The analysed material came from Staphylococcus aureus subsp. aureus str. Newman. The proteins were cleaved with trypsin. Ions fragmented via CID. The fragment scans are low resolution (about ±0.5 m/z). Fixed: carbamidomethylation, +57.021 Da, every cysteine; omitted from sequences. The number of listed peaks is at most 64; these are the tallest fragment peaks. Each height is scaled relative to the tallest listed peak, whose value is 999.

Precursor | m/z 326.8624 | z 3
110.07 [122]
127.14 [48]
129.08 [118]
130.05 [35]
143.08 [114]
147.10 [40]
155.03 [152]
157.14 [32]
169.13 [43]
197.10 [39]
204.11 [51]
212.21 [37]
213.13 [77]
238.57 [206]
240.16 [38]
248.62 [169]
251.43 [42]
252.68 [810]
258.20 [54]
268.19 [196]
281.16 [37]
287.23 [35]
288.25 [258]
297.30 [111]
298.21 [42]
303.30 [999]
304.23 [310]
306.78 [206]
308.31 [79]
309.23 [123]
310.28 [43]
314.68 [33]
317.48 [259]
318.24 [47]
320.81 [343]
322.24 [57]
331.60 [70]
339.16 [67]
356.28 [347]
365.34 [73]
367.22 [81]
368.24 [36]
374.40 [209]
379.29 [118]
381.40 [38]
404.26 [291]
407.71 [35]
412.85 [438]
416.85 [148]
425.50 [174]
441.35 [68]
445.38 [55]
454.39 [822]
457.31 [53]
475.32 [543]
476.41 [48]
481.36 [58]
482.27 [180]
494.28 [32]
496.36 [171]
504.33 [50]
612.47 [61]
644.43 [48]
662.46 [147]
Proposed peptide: (+26)-AGIVHASIGK [likely, 80%]
Annotated peaks: b5++ 252.68; y5 475.32; y8++ 412.85; y7++ 356.28; precursor-H2O+++ 320.81; y4 404.26; b6++ 288.25; y6++ 306.78; b3 268.19; b2 155.03; b9++ 416.85; b7 662.46; H immonium 110.07; b8-H2O++ 379.29; y1-H2O 129.08; b4 367.22; y9++ 441.35; y6 612.47; y2 204.11; b5 504.33; a2 127.14; y5 isotope 476.41; y1 147.10; a3 240.16